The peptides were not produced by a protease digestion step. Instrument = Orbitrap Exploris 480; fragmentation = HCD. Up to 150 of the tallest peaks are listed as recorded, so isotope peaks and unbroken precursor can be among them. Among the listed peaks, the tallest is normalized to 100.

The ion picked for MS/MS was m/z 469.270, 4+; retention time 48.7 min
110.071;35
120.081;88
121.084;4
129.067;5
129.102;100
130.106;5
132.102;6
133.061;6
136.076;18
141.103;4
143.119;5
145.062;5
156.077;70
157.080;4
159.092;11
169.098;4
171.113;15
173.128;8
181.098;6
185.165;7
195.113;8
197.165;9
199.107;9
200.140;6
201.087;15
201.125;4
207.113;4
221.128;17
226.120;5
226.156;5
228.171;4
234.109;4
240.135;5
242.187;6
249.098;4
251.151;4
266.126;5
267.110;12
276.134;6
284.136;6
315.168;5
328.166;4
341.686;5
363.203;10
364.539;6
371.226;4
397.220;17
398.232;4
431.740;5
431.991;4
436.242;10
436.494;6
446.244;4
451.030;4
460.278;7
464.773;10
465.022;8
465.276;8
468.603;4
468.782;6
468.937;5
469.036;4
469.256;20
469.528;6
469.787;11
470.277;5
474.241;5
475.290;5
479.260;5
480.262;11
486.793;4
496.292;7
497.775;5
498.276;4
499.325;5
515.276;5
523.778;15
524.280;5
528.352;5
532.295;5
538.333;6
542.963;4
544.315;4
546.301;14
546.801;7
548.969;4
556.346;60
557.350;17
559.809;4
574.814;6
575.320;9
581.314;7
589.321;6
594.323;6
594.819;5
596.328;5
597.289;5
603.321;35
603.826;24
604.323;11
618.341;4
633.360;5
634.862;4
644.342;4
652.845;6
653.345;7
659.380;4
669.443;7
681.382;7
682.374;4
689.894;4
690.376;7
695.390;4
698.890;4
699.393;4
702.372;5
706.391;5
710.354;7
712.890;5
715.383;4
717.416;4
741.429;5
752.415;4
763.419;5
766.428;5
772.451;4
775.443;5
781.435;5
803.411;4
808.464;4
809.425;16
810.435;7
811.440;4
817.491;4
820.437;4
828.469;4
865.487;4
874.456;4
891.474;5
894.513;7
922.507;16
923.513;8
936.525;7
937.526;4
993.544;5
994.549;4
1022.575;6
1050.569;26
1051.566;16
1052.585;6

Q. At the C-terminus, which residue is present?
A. Histidine [H].

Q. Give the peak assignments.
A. 156.077 is y1 +H, 284.136 is y2 +Q, 397.220 is y3 +L, 496.292 is y4 +V, 497.775 is y8 2+, 546.301 is y9 2+ +P, 364.539 is y9 3+, 574.814 is y10 2+ +G, 603.321 is y11 2+ +G, 242.187 is b2 +KL, 499.325 is b5 +LSG, 556.346 is b6 +G, 633.360 is b13 2+, 689.894 is b14 2+ +L, 266.126 is y2-H2O, 267.110 is y2-NH3, 479.260 is y4-NH3, 240.135 is y4-NH3 2+, 706.391 is y6-H2O, 594.323 is y11-H2O 2+, 538.333 is b6-H2O, 681.382 is b14-NH3 2+, 528.352 is a6, 464.773 is p-H2O 4+, 315.168 is int LSGG, 110.071 is imm H, 157.080 is y1 iso1, 465.022 is p-H2O 4+ iso1, 465.276 is p-H2O 4+ iso2, 498.276 is y8 2+ iso1, 546.801 is y9 2+ iso1, 557.350 is b6 iso1, 575.320 is y10 2+ iso1, 603.826 is y11 2+ iso1, 604.323 is y11 2+ iso2

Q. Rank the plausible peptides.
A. KLLSGGLGGPNRDLVLQH (99%)

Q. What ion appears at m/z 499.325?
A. m/z 499.325 is labelled b5, which refers to the first 5 residues (KLLSG), charge 1+.

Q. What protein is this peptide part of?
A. Actin maturation protease (ACTMAP, Q5BKX5, Homo sapiens), residues 189 to 206.

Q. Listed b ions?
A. b2, b5, b6, b13 and b14.